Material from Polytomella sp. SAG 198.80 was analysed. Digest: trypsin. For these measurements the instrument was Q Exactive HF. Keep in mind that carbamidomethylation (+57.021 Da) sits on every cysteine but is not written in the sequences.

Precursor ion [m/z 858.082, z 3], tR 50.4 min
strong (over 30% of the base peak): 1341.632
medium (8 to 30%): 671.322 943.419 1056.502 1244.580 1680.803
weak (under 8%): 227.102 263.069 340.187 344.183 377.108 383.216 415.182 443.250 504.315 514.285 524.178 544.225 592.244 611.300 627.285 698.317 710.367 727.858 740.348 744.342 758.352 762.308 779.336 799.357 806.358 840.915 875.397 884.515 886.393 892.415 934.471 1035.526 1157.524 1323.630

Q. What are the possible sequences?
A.
1. M(ox)DNFLAAIPEIPSTLGSTAEDAHR, very high, 99%

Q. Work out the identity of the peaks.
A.
- 1341.632: y13
- 943.419: y9
- 1680.803: y16
- 1244.580: y12
- 671.322: y13^2
- 1056.502: y10
- 698.317: y6
- 1323.630: y13-H2O
- 227.102: internal PE
- 840.915: y16^2
- 524.178: b4
- 886.393: y8
- 340.187: internal IPE
- 892.415: b8
- 779.336: b7
- 762.308: b7-NH3
- 875.397: b8-NH3
- 727.858: y14^2
- 383.216: y3
- 799.357: y7
- 627.285: y5
- 377.108: b3
- 263.069: b2

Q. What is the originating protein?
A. Arginine biosynthesis protein (A6XGV4, Polytomella parva), residues 166 to 189.

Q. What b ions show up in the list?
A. b2, b3, b4, b7 and b8.

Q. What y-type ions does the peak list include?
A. y3, y5, y6, y7, y8, y9, y10, y12, y13, y14 and y16.